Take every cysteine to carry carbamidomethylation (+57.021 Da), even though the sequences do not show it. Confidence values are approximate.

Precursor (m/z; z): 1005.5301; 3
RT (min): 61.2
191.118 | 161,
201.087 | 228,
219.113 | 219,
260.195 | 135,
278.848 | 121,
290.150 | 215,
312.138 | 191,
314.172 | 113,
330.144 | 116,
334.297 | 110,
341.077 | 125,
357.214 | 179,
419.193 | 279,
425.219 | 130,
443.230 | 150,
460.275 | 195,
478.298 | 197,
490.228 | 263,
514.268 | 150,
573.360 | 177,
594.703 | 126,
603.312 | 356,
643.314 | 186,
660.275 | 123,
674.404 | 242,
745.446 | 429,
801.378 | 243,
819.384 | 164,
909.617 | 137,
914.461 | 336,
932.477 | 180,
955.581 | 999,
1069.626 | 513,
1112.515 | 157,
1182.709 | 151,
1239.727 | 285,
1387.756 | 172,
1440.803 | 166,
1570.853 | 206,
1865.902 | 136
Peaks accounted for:
191.118,a2
201.087,AE internal
219.113,b2
260.195,y2
290.150,b3
314.172,EAL internal
357.214,ATLA internal
419.193,b4
443.230,TIPM internal
460.275,y4
478.298,y9²⁺
490.228,b5
514.268,PMTLA internal
573.360,y5
603.312,b6
643.314,PMTLAE internal
674.404,y6
745.446,y7
801.378,b8-H2O
819.384,b8
914.461,b9-H2O
932.477,b9
955.581,y9
1069.626,y10
1182.709,y11
1239.727,y12
1440.803,y14
Peptide: AFAEALDTIPMTLAENSGLNPIATLAEIK
Match probability: 0.99
Modified residues: none | Calculated monoisotopic mass: 3013.5682 Da | Cleavages seen: 17 of 28 | Protein match: T-complex protein 1 subunit epsilon (CTHT_0044220, G0S918) | Position in protein: 456-484 | Protein's organism: Chaetomium thermophilum | Neutral mass: 3013.568 Da | Order taken from the database: A1-F2, D7-T8, P10-E15, N16-S17, P21-I22, A26-E27, I28-K29

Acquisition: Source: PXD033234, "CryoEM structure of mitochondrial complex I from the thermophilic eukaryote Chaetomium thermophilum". In terms of species, the sample is from Thermochaetoides thermophila. The sample: material: purified mitochondrial complex I. Peptides were produced with trypsin as the protease. The measurements used Orbitrap Fusion Lumos as the mass spectrometer and HCD for fragmentation.